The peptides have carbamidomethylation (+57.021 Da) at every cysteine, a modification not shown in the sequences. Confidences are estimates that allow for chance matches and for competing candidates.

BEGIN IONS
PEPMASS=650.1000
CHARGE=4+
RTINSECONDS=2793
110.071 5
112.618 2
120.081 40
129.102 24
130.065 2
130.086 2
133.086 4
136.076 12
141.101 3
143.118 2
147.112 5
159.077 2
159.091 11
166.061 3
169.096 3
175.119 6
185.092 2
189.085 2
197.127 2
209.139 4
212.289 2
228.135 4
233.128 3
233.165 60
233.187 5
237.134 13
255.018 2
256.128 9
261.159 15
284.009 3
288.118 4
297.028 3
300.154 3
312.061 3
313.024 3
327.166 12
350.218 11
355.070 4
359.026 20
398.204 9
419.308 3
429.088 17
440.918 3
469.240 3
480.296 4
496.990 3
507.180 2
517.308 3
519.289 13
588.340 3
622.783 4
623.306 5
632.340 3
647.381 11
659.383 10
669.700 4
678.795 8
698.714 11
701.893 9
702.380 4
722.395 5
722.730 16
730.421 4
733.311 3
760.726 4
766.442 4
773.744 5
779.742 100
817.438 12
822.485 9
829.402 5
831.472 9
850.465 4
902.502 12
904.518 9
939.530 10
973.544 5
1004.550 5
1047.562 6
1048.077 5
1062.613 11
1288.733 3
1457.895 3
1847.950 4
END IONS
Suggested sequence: FLGDASEAYLKHFTKELKATTAR
P(correct): 0.99
Modified residues: none
Precursor error: +2.3 ppm
Explained intensity: 48%
From protein: Zinc finger FYVE domain-containing protein 1 (ZFYVE1, Q9HBF4)
Organism: Homo sapiens
Precursor neutral mass: 2596.371 Da
Residues the ladder does not order: A8-Y9, L10-K11, H12-L17, A19-A22
Fragment assignments:
mz,ion
175.119,y1
519.289,y5
647.381,y6
701.893,y12²⁺
822.485,y14²⁺
939.530,y16²⁺
669.700,y17³⁺
1047.562,y18²⁺
698.714,y18³⁺
722.395,y19³⁺
760.726,y20³⁺
779.742,y21³⁺
817.438,y22³⁺
261.159,b2
233.165,a2
159.077,internal AS
288.118,internal ASE
110.071,imm H
120.081,imm F
136.076,imm Y

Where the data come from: Taxon: Homo sapiens. Digestion protease: trypsin. MS/MS fragmentation: HCD.